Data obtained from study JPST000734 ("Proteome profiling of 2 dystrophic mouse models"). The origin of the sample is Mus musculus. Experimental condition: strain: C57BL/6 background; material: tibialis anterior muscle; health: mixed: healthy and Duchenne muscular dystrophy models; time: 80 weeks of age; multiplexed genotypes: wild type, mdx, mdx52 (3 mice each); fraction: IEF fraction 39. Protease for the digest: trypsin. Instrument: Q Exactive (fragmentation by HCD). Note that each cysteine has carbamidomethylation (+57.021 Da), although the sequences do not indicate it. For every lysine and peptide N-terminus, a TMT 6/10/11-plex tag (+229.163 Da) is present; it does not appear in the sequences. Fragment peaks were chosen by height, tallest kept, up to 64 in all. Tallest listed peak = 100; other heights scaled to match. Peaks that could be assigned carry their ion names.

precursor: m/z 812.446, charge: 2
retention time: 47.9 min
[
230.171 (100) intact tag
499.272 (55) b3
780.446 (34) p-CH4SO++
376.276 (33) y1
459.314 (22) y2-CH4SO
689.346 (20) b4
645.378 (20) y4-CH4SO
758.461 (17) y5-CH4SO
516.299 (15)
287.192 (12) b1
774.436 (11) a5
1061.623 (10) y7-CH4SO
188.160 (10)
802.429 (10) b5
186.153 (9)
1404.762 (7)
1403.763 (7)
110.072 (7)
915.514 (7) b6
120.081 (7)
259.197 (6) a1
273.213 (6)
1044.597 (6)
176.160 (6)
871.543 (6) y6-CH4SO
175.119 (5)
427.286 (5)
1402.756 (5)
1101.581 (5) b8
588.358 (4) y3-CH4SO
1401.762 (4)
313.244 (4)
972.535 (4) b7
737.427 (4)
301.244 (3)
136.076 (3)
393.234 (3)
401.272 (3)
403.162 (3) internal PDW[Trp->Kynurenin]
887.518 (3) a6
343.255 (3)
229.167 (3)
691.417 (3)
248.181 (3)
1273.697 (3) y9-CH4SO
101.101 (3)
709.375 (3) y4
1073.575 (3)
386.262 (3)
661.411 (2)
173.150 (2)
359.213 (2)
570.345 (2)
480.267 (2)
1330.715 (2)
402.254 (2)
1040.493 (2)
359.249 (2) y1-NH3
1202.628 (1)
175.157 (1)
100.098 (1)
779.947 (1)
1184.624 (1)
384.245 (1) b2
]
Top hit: GPDW[Trp->Kynurenin]ILGEM[Oxidation]K
Match confidence: fairly high
Mods: oxidation to kynurenine on W4 and oxidation on M9
Elemental formula: C67[13C]8H120N14[15N]2O21S
Matched intensity: 70%
Bond coverage: 9 of 9
Protein match: NADH dehydrogenase [ubiquinone] flavoprotein 1, mitochondrial (Ndufv1, Q91YT0)
Residues: 72-81
Order not shown by the fragments: none